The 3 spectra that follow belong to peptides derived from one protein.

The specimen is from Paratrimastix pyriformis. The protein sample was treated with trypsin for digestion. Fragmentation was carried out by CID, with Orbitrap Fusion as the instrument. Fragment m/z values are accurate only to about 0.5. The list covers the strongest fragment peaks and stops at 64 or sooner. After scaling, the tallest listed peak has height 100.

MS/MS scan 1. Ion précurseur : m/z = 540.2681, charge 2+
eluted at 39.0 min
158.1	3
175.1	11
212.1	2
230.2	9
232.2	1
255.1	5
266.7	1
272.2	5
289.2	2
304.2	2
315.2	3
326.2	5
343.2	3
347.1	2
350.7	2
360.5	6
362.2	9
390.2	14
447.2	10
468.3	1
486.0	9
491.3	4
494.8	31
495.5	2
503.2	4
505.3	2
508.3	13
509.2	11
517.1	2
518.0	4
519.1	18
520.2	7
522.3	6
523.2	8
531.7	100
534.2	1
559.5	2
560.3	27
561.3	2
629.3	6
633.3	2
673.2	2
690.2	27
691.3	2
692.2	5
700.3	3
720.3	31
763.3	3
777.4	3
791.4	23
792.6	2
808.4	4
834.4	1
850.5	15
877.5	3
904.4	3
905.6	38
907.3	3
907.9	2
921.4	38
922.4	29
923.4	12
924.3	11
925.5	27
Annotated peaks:
ion	m/z
y1-NH3	158.1
y1	175.1
y2-NH3	272.2
y2	289.2
y3-NH3	343.2
a1	362.2
b1	390.2
b2	447.2
y4-NH3	503.2
p-H2O²⁺	531.7
b3	560.3
b3 M+1	561.3
y5	633.3
y6	690.2
y6 M+1	691.3
b4	720.3
b5	791.4
a6	877.5
b6	905.6
Possible identities:
- [TMT6plex]-C[Carbamidomethyl]GLC[Carbamidomethyl]ANR [0.99]

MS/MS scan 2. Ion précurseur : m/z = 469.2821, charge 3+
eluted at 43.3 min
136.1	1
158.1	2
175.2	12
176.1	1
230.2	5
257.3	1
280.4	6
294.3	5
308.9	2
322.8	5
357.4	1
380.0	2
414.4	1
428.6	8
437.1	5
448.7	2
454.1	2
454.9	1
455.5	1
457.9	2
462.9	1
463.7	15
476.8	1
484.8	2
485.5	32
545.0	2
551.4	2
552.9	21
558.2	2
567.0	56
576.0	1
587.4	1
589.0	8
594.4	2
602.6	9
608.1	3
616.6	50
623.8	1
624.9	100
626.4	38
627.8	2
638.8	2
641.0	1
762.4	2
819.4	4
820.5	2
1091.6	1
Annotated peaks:
ion	m/z
y1-NH3	158.1
y1	175.2
b1²⁺	294.3
b2²⁺	322.8
b4²⁺	428.6
y3	437.1
p-H2O³⁺	463.7
b5²⁺	485.5
b6²⁺	567.0
b7²⁺	616.6
b2-H2O	626.4
y7	819.4
y7 M+1	820.5
Possible identities:
- [TMT6plex]-K[TMT6plex]GPNNYVR [0.99]

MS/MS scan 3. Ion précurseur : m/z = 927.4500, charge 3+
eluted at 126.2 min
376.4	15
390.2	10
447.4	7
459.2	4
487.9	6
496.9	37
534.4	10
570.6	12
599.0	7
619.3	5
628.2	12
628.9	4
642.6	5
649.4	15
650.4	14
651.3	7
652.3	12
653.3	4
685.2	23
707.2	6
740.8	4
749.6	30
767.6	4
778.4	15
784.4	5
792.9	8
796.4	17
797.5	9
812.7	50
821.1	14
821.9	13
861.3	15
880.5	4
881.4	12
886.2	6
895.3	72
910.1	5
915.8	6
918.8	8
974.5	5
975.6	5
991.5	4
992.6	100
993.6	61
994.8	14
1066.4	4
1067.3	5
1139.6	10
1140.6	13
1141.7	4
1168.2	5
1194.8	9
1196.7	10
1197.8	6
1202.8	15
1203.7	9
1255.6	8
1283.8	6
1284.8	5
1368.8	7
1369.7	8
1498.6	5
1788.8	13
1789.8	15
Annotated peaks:
ion	m/z
y1	376.4
b1	390.2
y2	447.4
y7²⁺	496.9
y3	534.4
y8²⁺	570.6
y9²⁺	599.0
y10²⁺	642.6
y4	649.4
b10²⁺	685.2
b11²⁺	749.6
b5	778.4
b12²⁺	792.9
y5	796.4
y5 M+1	797.5
b13-H2O²⁺ or y13-NH3²⁺	812.7
y13²⁺	821.1
b14²⁺	895.3
y7-H2O	974.5
y7-NH3	975.6
y7	992.6
y7 M+1	993.6
y8	1139.6
b8	1140.6
b8 M+1	1141.7
y9	1196.7
y9 M+1	1197.8
b20²⁺	1202.8
b9	1255.6
y10	1283.8
y10 M+1	1284.8
b10	1368.8
b14	1788.8
b14 M+1	1789.8
Possible identities:
- [TMT6plex]-C[Carbamidomethyl]PYGAM[Oxidation]SQDIESGFPVFDSAK[TMT6plex] [0.99]

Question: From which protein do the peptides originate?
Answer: Flavodoxin-ferredoxin fusion protein (PAPYR_13542, A0ABQ8UFS8).

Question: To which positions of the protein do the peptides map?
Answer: CGLCANR (205-211), CPYGAMSQDIESGFPVFDSAK (212-232), KGPNNYVR (271-278).

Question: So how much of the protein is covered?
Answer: Covered: 36 of 322 residues = 11%.